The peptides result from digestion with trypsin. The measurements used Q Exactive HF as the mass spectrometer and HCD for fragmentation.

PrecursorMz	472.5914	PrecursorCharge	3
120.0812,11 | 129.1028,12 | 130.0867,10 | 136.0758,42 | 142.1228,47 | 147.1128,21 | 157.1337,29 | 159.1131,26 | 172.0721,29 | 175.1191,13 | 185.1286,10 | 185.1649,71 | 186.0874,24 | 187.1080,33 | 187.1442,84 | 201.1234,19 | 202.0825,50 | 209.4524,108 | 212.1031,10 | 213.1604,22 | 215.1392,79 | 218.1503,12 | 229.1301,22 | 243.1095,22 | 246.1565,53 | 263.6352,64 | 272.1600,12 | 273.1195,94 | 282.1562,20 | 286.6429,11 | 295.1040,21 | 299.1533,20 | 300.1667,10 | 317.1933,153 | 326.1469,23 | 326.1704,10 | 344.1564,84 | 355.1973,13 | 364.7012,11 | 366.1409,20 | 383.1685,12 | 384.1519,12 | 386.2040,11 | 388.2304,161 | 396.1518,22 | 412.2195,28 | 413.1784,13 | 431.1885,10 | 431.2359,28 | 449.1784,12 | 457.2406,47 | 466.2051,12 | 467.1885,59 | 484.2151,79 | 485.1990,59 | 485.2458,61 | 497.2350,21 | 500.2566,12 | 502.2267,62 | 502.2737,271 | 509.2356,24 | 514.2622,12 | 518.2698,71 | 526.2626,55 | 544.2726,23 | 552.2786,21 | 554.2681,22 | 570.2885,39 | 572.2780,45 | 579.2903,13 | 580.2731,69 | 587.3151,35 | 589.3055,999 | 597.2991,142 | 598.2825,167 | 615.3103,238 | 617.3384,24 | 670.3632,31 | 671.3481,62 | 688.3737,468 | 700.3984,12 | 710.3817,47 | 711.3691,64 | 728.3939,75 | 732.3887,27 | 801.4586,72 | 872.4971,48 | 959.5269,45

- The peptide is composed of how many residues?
  A total of 15 residues.

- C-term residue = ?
  A, that is, alanine.

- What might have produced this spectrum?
  ITGNASAIVSNAARA 0.99

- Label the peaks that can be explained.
  157.1337 [int AI-CO], 159.1131 [int VS-CO], 172.0721 [int GN], 185.1286 [int AI], 185.1649 [int IV-CO], 186.0874 [int NA], 187.1080 [int VS], 187.1442 [a2], 202.0825 [int SN], 213.1604 [int IV], 215.1392 [b2], 229.1301 [y2-NH3], 243.1095 [int GNA], 246.1565 [y2], 272.1600 [b3], 273.1195 [int TGN], 286.6429 [y6-NH3 2+], 300.1667 [y3-NH3], 317.1933 [y3], 344.1564 [int TGNA], 386.2040 [b4], 388.2304 [y4], 457.2406 [b5], 485.2458 [y5-NH3], 502.2737 [y5], 526.2626 [b6-H2O], 544.2726 [b6], 572.2780 [y6-NH3], 587.3151 [a7], 589.3055 [y6], 597.2991 [b7-H2O], 598.2825 [b7-NH3], 615.3103 [b7], 670.3632 [y7-H2O], 671.3481 [y7-NH3], 688.3737 [y7], 700.3984 [a8], 710.3817 [b8-H2O], 711.3691 [b8-NH3], 728.3939 [b8], 801.4586 [y8], 872.4971 [y9], 959.5269 [y10]

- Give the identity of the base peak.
  For m/z 589.3055, the assignment is y6: the last 6 residues (SNAARA), charge 1+.

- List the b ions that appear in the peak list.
  b2, b3, b4, b5, b6, b7 and b8.

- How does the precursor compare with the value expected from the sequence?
  Error in ppm: -0.3 (calculated m/z 472.5916).

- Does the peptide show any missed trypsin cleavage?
  1, C-terminal to R14.